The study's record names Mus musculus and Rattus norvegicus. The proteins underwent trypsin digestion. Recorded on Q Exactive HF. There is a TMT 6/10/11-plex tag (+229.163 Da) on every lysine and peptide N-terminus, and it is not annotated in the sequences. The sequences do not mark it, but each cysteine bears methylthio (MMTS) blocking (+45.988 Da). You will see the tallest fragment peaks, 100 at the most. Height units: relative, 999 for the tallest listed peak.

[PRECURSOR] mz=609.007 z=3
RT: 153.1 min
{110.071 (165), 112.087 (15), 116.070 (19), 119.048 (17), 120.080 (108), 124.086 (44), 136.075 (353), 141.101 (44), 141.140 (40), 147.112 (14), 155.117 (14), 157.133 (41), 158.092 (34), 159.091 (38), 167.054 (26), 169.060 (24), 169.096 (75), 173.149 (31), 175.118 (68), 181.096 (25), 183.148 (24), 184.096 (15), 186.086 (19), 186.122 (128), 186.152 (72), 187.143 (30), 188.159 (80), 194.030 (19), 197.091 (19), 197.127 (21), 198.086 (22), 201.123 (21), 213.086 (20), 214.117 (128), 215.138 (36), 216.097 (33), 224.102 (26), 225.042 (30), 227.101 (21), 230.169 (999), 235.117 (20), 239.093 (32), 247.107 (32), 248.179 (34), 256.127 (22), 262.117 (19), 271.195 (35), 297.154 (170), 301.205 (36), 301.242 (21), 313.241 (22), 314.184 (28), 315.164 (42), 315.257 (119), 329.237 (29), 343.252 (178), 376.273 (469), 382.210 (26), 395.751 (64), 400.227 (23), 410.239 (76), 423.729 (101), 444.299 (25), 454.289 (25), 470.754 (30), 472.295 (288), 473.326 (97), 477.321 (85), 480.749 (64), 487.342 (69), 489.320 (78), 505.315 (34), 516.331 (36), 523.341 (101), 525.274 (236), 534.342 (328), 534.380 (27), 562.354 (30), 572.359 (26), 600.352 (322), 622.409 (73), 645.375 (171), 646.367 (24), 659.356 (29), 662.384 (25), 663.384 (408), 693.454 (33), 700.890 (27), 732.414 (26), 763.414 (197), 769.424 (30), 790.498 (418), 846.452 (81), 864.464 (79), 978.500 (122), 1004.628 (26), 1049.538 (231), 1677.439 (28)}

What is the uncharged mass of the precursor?
Subtract 1.00728 from the m/z and multiply the result by 3: 1823.999 Da.

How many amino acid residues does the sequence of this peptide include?
12 residues long.

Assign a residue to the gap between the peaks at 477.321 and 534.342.
gap=57.021; residue=glycine (G); residue mass=57.021

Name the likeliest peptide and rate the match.
LEQYTNAIEGTK
Confidence in the match: confident

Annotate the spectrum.
ion	m/z
cleaved tag	230.17
y1	376.27
y4	663.38
immonium Y	136.08
y3	534.34
b3	600.35
b2	472.30
b7	1049.54
b4	763.41
b1	343.25
y4-H2O	645.38
b6	978.50
a1	315.26
y2	477.32
b5-H2O	846.45
b5	864.46
y3-H2O	516.33
int(NA-CO)	158.09
int(TN)	216.10
a3	572.36
a2	444.30
int(TN-H2O)	198.09
int(NA)	186.09

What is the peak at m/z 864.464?
That peak, m/z 864.464, is b5: the first 5 residues (LEQYT), charge 1+.